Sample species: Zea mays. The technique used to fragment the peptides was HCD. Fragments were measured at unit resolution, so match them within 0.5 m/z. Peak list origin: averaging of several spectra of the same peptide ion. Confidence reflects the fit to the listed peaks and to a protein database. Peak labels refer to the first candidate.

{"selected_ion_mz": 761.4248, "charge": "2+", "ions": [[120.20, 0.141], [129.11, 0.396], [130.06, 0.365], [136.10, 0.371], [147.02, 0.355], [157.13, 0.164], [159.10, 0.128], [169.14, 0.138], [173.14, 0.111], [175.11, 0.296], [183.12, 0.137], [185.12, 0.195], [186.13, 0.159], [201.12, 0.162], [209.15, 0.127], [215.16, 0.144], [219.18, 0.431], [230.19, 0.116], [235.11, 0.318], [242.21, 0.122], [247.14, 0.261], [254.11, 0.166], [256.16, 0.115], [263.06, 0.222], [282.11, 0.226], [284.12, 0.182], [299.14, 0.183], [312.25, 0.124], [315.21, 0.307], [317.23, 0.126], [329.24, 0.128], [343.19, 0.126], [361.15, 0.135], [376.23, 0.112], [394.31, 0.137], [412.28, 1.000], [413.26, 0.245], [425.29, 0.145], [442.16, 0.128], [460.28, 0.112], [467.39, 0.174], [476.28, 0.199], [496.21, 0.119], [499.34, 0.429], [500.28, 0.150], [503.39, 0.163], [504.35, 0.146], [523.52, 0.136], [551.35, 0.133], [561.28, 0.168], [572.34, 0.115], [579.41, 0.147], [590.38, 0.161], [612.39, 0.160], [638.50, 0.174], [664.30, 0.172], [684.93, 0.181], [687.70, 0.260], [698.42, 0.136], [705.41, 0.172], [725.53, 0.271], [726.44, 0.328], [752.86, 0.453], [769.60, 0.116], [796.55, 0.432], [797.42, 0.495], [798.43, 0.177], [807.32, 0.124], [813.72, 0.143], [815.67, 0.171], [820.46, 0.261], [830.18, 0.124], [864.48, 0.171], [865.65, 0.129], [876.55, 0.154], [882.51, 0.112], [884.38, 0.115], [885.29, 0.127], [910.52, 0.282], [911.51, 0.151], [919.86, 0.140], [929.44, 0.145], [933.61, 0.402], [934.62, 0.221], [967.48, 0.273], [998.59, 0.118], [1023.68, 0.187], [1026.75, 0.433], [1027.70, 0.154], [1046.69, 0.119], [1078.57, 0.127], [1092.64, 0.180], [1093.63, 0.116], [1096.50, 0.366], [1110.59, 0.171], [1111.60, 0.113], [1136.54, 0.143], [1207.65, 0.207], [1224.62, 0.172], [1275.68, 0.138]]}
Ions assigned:
- 147.02: y1
- 315.21: y3
- 412.28: y4
- 499.34: y5
- 612.39: y6
- 725.53: y7
- 796.55: y8
- 933.61: y9
- 467.39: y9^2+
- 1046.69: y10
- 1275.68: y12
- 638.50: y12^2+
- 247.14: b2
- 361.15: b3
- 476.28: b4
- 726.44: b6
- 797.42: b7
- 910.52: b8
- 1023.68: b9
- 1110.59: b10
- 1207.65: b11
- 129.11: y1-18
- 201.12: y2-17
- 394.31: y4-18
- 343.19: b3-18
- 572.34: b5-17
- 1092.64: b10-18
- 219.18: a2
- 561.28: a5
- 698.42: a6
- 752.86: parent-18^2+
- 413.26: y4 isotope
- 500.28: y5 isotope
- 798.43: b7 isotope
- 911.51: b8 isotope
- 934.62: y9 isotope
- 1111.60: b10 isotope
Rank 1: FVNDLHALISPPAK [99%]
Chemical formula: C71H112N18O19
Bond coverage: 11 of 13
Order not shown by the fragments: F1-V2, P12-A13